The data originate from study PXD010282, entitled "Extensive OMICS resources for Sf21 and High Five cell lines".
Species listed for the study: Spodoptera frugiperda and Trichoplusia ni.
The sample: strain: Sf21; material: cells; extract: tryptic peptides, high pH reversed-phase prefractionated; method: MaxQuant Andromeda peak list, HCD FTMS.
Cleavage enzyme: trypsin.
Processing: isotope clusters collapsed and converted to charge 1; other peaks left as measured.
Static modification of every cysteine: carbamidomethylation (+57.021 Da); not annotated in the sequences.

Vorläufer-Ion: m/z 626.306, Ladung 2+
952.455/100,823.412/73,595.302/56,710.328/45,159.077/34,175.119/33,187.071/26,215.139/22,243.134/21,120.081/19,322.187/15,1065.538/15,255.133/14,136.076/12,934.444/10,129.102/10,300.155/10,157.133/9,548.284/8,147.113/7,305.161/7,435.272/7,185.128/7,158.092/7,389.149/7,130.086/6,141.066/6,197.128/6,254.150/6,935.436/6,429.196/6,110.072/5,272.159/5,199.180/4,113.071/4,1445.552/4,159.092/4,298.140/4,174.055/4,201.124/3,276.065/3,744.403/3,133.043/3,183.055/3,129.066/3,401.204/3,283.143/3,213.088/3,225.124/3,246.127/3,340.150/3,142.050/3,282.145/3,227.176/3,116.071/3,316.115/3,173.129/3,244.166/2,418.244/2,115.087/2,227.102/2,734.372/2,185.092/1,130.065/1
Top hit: DAIELDCLFR
Confidence: almost certain, 99%
Modified residues: only the fixed ones
Molecular formula: C54H86N14O18S
Monoisotopic mass: 1250.5965 Da
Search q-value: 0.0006
Species: Trichoplusia ni
Measured neutral mass: 1250.597 Da
Order not fixed by the main ion series: D1-A2
Fragment assignments: F immonium = 120.081 | C(cam) immonium = 133.043 | internal AI-28 = 157.133 | y1-17 = 158.092 | a2 = 159.077 | y1 = 175.119 | internal AI = 185.128 | b2 = 187.071 | internal IE-28 = 215.139 | internal IE-18 = 225.124 | internal IE = 243.134 | a3 = 272.159 | internal DC = 276.065 | b3-18 = 282.145 | b3 = 300.155 | y2-17 = 305.161 | y2 = 322.187 | internal LDC = 389.149 | a4 = 401.204 | y3-17 = 418.244 | b4 = 429.196 | y3 = 435.272 | y4 = 595.302 | y5 = 710.328 | y6 = 823.412 | y7-18 = 934.444 | y7-17 = 935.436 | y7 = 952.455 | y8 = 1065.538